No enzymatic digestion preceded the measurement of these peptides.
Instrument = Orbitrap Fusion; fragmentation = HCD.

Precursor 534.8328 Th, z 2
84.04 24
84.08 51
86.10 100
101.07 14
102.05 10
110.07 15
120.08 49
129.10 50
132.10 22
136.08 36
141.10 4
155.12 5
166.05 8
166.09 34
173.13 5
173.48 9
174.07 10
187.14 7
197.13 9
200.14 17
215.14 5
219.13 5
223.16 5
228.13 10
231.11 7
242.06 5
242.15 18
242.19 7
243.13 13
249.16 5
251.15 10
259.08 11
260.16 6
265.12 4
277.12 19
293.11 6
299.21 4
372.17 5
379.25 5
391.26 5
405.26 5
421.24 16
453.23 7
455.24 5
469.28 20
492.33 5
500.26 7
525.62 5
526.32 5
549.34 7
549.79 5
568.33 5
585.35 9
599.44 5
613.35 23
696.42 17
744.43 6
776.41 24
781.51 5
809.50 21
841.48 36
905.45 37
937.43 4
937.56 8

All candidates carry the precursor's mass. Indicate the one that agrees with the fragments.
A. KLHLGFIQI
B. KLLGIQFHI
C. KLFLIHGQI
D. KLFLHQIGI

The peptide is KLHLGFIQI (A). Count the b and y ions that match: 10 for A, 4 for B, 7 for C and 4 for D.

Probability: 99%
Assignments: immonium Q-NH3 at 84.04, immonium K-NH3 at 84.08, immonium L/I at 86.10, immonium Q at 101.07, immonium H at 110.07, immonium F at 120.08, y1+ at 132.10, y2-H2O+ at 242.15, b2+ at 242.19, y2-NH3+ at 243.13, y2+ at 260.16, b3+ at 379.25, b7++ at 405.26, internal-HLGF at 455.24, b8++ at 469.28, b4+ at 492.33, prec-NH3++ at 526.32, b6+ at 696.42, a7+ at 781.51, b7+ at 809.50, b8+ at 937.56